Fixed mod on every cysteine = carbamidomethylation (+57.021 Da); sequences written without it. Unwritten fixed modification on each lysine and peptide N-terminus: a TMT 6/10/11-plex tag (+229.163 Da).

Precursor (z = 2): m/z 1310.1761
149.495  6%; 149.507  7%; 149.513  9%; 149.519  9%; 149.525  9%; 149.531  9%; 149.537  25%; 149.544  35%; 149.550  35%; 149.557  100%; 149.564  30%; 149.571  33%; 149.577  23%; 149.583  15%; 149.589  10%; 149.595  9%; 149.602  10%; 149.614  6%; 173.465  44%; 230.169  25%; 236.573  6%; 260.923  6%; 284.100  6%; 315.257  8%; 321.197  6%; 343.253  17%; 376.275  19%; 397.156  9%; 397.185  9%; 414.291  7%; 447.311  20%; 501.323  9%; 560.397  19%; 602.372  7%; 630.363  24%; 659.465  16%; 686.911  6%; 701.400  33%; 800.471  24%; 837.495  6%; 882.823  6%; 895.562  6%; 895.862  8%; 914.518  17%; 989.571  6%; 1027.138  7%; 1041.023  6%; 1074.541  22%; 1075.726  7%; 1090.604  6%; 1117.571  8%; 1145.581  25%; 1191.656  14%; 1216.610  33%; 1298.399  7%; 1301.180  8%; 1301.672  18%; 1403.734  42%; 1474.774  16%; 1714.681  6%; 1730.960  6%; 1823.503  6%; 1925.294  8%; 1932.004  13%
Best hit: IASEAVNCAAPDTGNMEVLAK
Chance of being right: 99%
Modifications: only the fixed ones
Molecular formula: C105[13C]8H189N27[15N]2O37S2
Share of listed intensity explained: 43%
Bond coverage: 16 of 20
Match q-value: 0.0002
From protein: Dehydrogenase-like protein (CTHT_0028640, G0S7S4)
Organism: Chaetomium thermophilum
Residues whose order the peaks leave open: P11-D12, G14-E17
Interpreted peaks:
230.169,intact tag
315.257,a1
343.253,b1
376.275,y1
414.291,b2
447.311,y2
501.323,b3
560.397,y3
602.372,a4
630.363,b4
659.465,y4
701.400,b5
800.471,b6
914.518,b7
1074.541,b8
1090.604,y8
1145.581,b9
1191.656,y9
1216.610,b10
1301.180,precursor-H2O++
1301.672,precursor-NH3++
1403.734,y11
1474.774,y12

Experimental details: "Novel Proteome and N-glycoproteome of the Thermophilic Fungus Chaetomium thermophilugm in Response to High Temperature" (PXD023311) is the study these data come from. This sample is of Thermochaetoides thermophila origin. The sample: strain: CGMCC 3.17990; material: mycelium; medium: CCM medium; time: 3 days growth; temperature: 30, 50 and 55 °C mixed in one TMT set; fraction: 15. Peptides were generated by digestion with trypsin. Run on Q Exactive Plus, fragmented with HCD.